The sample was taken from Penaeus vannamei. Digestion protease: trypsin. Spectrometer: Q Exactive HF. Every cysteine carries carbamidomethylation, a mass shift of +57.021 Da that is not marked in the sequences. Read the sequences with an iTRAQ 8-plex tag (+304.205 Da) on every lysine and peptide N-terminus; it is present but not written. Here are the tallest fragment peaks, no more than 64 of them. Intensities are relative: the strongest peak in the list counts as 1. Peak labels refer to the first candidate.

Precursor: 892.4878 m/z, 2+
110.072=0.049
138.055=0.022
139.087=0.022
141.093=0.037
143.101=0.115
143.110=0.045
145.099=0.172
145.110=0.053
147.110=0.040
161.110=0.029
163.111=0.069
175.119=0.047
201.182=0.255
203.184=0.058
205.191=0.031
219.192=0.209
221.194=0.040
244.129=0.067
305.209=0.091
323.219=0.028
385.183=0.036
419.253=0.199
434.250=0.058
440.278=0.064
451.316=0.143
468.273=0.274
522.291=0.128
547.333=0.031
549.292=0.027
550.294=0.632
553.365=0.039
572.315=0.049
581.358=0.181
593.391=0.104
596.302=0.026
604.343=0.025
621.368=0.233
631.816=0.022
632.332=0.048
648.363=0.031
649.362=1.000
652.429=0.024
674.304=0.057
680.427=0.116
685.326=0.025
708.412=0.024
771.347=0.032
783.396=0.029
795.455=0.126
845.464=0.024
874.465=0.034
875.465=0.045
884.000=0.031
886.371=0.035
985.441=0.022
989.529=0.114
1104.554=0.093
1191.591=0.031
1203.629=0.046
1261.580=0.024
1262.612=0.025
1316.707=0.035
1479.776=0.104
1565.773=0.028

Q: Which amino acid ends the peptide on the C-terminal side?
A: Lysine, K.

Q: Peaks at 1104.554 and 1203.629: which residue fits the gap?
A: A difference of 99.075 is observed; it matches valine (V), residue mass 99.068.

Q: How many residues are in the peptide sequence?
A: It has 11 residues.

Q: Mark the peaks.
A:
mz,ion
451.32,y1 +K
593.39,y3 +AA
708.41,y4 +D
845.46,y5 +H
989.53,y7 +GS
1104.55,y8 +N[Deamidated]
1203.63,y9 +V
1316.71,y10 +I
468.27,b1 +Y
581.36,b2 +I
680.43,b3 +V
795.46,b4 +N[Deamidated]
1191.59,b8
596.30,b8^2
1262.61,b9 +A
631.82,b9^2
440.28,a1
553.37,a2
652.43,a3
110.07,Imm-H
305.21,tag ion

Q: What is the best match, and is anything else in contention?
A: YIVN[Deamidated]GSHDAAK, firm

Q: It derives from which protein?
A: Eukaryotic translation initiation factor 5 (C7M84_013782, A0A423SV60), residues 96 to 106.